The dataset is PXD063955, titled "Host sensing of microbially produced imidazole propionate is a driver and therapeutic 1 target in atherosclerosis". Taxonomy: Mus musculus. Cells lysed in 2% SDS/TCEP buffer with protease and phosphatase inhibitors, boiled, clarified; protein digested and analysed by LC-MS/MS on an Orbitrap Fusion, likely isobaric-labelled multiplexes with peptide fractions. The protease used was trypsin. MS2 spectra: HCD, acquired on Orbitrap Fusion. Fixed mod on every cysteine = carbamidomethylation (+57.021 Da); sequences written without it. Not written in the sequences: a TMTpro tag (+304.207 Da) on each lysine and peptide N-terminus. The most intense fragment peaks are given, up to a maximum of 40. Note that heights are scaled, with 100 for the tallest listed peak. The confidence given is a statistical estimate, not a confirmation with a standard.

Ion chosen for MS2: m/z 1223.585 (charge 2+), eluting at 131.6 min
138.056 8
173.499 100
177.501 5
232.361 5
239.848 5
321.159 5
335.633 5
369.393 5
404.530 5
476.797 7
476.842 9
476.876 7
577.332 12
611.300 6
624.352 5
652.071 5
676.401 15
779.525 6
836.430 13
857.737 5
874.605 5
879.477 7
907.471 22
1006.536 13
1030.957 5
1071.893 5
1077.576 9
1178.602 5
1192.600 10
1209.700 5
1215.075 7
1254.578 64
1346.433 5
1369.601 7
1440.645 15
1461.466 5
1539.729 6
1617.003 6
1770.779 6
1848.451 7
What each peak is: y2-NH3 = 321.159 | b3 = 577.332 | y4 = 611.300 | b4 = 676.401 | b5 = 836.430 | a6 = 879.477 | b6 = 907.471 | b7 = 1006.536 | b8 = 1077.576 | b9 = 1192.600 | p-NH3^2+ = 1215.075 | y10 = 1254.578 | y11 = 1369.601 | y12 = 1440.645 | y15 = 1770.779
Call: GTNVCAVAN[Deamidated]GGCQQLCLYR, 0.90
Elemental formula: C94[13C]7H165N29[15N]2O33S3 | Calculated mass: 2445.1524 Da | Cleavages seen: 8 of 18 | Taxon: Mus musculus | Precursor neutral mass: 2445.155 Da